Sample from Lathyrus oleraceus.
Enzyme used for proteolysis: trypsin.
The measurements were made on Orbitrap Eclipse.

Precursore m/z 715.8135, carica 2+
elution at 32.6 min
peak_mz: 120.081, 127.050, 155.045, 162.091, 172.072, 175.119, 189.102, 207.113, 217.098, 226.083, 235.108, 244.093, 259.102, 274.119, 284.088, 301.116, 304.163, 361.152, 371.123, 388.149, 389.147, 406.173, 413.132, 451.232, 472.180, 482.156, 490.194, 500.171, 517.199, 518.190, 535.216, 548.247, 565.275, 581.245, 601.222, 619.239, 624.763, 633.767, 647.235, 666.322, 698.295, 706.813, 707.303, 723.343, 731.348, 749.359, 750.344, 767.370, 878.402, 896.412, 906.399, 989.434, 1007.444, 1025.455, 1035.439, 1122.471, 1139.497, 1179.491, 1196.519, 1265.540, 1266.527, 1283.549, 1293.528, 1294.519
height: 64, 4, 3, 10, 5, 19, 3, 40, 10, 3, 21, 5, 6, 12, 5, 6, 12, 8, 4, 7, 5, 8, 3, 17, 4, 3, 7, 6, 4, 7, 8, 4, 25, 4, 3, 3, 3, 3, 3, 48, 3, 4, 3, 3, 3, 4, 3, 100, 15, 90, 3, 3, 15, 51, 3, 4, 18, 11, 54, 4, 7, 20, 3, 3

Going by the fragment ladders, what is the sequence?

The 2+ precursor at m/z 715.8135 corresponds to a neutral mass of 1429.612 Da.

y-ion ladder, read starting at the C-terminus, from H2O plus a proton (19.018):
y1 175.119: +156.101 = R
y2 304.163: +129.044 = E
y3 451.232: +147.069 = F
y4 565.275: +114.043 = N
y5 666.322: +101.047 = T
y6 767.370: +101.048 = T
y7 896.412: +129.042 = E
y8 1025.455: +129.043 = E
y9 1139.497: +114.042 = N
y10 1196.519: +57.022 = G
y11 1283.549: +87.030 = S
Whole peptide (MH+) minus the last y ion: 147.07 = F

The b series is read from the N-terminus and starts from a proton (1.007):
b2 235.108: +234.101 = possibly A + Y, or F + S, or H + P (order not shown)
b4 406.173: +171.065 = possibly G + N (order not shown)
b5 535.216: +129.043 = E

The sequence assigned to this spectrum is FSGNEETTNFER, and its computed mass is 1429.611 Da.

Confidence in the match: very high, 99%
Interpreted peaks:
767.370	y6
896.412	y7
120.081	Imm-F
1196.519	y10
1025.455	y8
666.322	y5
207.113	a2
565.275	y4
235.108	b2
1283.549	y11
175.119	y1
1139.497	y9
451.232	y3
1007.444	y8-H2O
878.402	y7-H2O
304.163	y2
274.119	b3-H2O
1179.491	y10-NH3
217.098	b2-H2O
406.173	b4
535.216	b5
388.149	internal SGNE
518.190	b5-NH3
1266.527	y11-NH3
301.116	internal GNE
259.102	internal SGN
389.147	b4-NH3
244.093	internal NE
172.072	internal GN
749.359	y6-H2O
548.247	y4-NH3
1122.471	y9-NH3
706.813	prec-H2O^2
1265.540	y11-H2O
750.344	y6-NH3
633.767	y11-NH3^2
707.303	prec-NH3^2
226.083	internal NE-H2O
647.235	b6-NH3